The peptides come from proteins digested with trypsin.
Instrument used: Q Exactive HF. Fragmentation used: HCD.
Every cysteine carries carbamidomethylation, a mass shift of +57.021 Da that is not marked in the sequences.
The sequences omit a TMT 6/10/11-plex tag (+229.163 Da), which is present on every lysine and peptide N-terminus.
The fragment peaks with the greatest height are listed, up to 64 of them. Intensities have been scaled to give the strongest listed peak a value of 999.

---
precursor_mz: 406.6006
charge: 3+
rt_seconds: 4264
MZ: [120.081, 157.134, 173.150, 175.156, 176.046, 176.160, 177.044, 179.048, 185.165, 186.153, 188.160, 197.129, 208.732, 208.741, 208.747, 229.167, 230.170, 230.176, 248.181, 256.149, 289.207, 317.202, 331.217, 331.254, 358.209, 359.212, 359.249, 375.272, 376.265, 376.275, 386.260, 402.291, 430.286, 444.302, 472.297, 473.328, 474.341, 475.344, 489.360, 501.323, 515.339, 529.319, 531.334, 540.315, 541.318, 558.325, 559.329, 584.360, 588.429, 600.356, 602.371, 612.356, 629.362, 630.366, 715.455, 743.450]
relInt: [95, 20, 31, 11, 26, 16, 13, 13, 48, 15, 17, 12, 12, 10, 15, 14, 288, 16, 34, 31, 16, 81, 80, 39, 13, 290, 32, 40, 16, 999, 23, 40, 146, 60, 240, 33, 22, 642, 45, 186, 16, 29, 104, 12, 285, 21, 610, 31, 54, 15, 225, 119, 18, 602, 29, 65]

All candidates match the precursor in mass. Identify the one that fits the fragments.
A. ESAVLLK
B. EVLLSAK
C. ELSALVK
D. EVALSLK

C, that is, ELSALVK. Count the b and y ions that match: 4 for A, 3 for B, 8 for C and 5 for D.

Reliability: almost certain, 98%
Labelled peaks: 230.170 -> intact tag, 331.217 -> a1, 359.212 -> b1, 359.249 -> y1-NH3, 376.275 -> y1, 444.302 -> a2, 472.297 -> b2, 475.344 -> y2, 531.334 -> a3, 541.318 -> b3-H2O, 559.329 -> b3, 588.429 -> y3, 602.371 -> a4, 612.356 -> b4-H2O, 630.366 -> b4, 715.455 -> a5, 743.450 -> b5